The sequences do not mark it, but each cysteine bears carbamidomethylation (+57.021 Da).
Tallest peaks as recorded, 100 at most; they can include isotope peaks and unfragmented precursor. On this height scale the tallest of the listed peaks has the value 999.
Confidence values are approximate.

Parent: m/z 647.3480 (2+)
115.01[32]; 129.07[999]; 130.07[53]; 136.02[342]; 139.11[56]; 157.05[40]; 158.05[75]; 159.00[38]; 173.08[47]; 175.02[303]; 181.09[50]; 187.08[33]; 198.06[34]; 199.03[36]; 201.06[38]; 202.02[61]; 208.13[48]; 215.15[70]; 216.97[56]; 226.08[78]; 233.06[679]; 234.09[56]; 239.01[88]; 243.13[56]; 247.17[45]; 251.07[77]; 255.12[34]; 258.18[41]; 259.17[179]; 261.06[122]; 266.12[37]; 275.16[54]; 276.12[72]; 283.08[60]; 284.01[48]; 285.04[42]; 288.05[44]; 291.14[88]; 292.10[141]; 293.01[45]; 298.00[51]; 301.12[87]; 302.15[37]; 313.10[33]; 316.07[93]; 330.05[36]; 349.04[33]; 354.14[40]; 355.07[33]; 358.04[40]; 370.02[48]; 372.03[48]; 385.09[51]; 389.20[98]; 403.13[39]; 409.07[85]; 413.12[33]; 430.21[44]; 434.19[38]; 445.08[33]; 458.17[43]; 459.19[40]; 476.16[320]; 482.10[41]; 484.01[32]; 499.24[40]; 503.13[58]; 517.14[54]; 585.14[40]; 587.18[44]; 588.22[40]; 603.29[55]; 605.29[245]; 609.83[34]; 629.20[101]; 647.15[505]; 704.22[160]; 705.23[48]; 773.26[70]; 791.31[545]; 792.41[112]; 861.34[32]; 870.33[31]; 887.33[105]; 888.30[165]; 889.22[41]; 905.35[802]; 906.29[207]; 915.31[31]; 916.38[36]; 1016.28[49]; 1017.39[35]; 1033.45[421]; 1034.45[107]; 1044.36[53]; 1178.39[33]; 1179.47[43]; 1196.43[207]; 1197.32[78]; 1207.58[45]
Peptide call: PYKNSVESITR
Confidence in the match: 0.99
Modified residues: none; Share of listed intensity explained: 52%; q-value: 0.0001; Source protein: Conserved structural protein (ORF84, F1D1A6); Location: 2-12; Neutral mass: 1292.681 Da
Assignments:
136.02 immonium Y
157.05 y1-H2O
158.05 y1-NH3
175.02 y1
233.06 a2
261.06 b2
276.12 y2
389.20 y3 or b3
458.17 y4-H2O
476.16 y4
503.13 b4
587.18 y5-H2O
605.29 y5
704.22 y6
705.23 y6 isotope
773.26 y7-H2O
791.31 y7
792.41 y7 isotope
887.33 b8-H2O or y8-H2O
888.30 b8-NH3 or y8-NH3
905.35 y8
906.29 y8 isotope
1033.45 y9
1034.45 y9 isotope
1179.47 y10-NH3
1196.43 y10
1197.32 y10 isotope

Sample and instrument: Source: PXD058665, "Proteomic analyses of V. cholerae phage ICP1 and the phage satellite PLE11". The study's record names Vibrio cholerae O1 biovar El Tor str. N16961 and Vibrio phage ICP1_2006_E. Experimental condition: strain: ICP1_2006_Dha_E deltaCRISPR deltacas2-3; material: purified ICP1 virions; genotype: PLE-negative host; treatment: infection with ICP1_2006_Dha_E deltaCRISPR deltacas2-3 at MOI 2.5. Enzyme used for proteolysis: trypsin. Recorded with HCD fragmentation (instrument: Orbitrap Fusion Lumos). Fragments were measured at unit resolution, so match them within 0.5 m/z.